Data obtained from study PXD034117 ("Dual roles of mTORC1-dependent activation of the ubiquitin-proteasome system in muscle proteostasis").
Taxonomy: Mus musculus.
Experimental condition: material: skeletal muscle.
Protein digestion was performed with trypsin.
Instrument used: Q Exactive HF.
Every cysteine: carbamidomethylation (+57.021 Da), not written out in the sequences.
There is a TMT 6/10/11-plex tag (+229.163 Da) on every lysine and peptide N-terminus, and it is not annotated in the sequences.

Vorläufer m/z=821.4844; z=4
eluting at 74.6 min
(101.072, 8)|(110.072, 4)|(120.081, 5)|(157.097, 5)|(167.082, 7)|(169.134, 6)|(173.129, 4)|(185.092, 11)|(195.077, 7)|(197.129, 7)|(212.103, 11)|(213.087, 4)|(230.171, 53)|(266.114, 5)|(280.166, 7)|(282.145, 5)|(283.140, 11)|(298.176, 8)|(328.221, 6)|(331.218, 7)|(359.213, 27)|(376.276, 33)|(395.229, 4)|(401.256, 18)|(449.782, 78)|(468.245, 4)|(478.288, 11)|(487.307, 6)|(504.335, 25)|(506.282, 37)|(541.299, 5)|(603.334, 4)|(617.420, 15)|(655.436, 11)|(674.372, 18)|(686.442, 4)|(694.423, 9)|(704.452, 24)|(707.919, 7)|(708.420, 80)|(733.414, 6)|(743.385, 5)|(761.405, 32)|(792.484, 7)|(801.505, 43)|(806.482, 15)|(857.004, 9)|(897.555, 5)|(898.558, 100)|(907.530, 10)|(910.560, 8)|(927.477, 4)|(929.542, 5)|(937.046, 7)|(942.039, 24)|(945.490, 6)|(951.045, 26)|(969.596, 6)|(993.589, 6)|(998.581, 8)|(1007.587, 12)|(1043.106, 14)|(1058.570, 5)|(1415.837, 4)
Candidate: EFPASPSIKPVTTSLAQTAPPSLQK 99%
Modifications: only the fixed ones
Calculated mass: 3281.8844 Da
Precursor mass error: +7.3 ppm
Cleavages seen: 21 of 24
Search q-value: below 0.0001
Source protein: Nascent polypeptide-associated complex subunit alpha, muscle-specific form (Naca, P70670)
Location: 1600-1624
Observed mass: 3281.908 Da
Residues the ladder does not order: P6-S7, P10-V11, Q17-T18
Annotated peaks:
101.072	immonium Q
120.081	immonium F
157.097	int(SP-CO)
167.082	int(SP-H2O)
169.134	int(PV-CO)
185.092	int(SP)
197.129	int(PV)
230.171	cleaved tag
280.166	int(PSI-H2O)
282.145	int(PPS)
298.176	int(PSI)
331.218	a1+
359.213	b1+
376.276	y1+
395.229	int(PPSL)
401.256	y5++
449.782	y6++
478.288	a2+
487.307	y2-NH3+
504.335	y2+
506.282	b2+
603.334	b3+
617.420	y3+
655.436	int(PSIK)
674.372	b4+
686.442	y4-H2O+
704.452	y4+
708.420	b9++
733.414	a5+
761.405	b5+
801.505	y5+
806.482	b11++
857.004	b12++
898.558	y6+
907.530	b13++
927.477	b7-H2O+
942.039	b14-H2O++
945.490	b7+
951.045	b14++
969.596	y7+
998.581	b15-H2O++
1007.587	b15++
1043.106	b16++
1058.570	b8+
1415.837	b9+